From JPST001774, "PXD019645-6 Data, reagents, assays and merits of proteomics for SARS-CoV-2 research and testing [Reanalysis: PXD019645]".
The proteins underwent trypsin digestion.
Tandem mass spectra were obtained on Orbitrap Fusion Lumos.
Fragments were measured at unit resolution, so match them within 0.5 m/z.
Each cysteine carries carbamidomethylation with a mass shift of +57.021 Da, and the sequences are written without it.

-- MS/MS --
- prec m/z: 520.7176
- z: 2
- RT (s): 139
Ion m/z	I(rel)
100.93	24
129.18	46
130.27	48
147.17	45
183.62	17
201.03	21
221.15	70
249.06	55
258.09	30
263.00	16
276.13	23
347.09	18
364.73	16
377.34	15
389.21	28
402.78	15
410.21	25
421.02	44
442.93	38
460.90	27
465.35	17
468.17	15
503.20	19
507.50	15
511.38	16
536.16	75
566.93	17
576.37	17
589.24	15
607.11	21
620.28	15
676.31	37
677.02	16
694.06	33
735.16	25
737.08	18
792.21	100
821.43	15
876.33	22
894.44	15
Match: (pyro)-QHGDDASAEK (very strong, 99%)
Chemical formula: C41H61N13O19
Calculated monoisotopic mass: 1039.4207 Da
Measured neutral mass: 1039.421 Da
Residues whose order the peaks leave open: none
Assignments:
147.17  y1+
221.15  a2+
249.06  b2+
258.09  y2-H2O+
276.13  y2+
347.09  y3+
421.02  b4+
465.35  y9++
536.16  b5+
589.24  b6-H2O+
607.11  b6+
620.28  y6+
677.02  b7-NH3+
694.06  b7+
735.16  y7+
792.21  y8+
876.33  b9-H2O+